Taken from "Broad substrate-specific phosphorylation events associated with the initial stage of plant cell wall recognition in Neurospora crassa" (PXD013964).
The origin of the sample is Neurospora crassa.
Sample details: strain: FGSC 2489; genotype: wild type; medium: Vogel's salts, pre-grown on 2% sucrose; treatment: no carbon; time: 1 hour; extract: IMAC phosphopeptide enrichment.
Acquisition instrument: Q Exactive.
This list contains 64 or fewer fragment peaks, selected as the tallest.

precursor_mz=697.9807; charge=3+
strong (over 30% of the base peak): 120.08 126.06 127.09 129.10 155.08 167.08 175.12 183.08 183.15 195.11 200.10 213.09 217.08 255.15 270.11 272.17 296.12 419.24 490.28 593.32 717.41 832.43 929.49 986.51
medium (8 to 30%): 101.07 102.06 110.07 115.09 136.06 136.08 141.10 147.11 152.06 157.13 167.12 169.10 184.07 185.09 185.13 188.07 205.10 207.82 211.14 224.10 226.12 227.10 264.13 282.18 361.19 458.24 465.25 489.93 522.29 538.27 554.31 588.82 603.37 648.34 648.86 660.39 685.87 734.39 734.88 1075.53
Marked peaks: imm. Q = 101.07 | imm. F = 120.08 | y1 = 175.12 | b2-17 = 183.08 | b2 = 200.10 | y2-17 = 255.15 | internal-GPD = 270.11 | y2 = 272.17 | y3 = 419.24 | y9^2+ = 465.25 | y4 = 490.28 | y5 = 603.37 | y6 = 660.39 | y7 = 717.41 | y8 = 832.43 | y9 = 929.49 | y10 = 986.51
Interpretation: AQNGGPM(ox)S(ph)PGLGPDGGLAFPR (confidence 99%)
Modifications: oxidation on M7 and phosphorylation on S8; Calculated monoisotopic mass: 2090.9245 Da; Observed mass: 2090.920 Da; Order not shown by the fragments: A1-Q2, N3-L11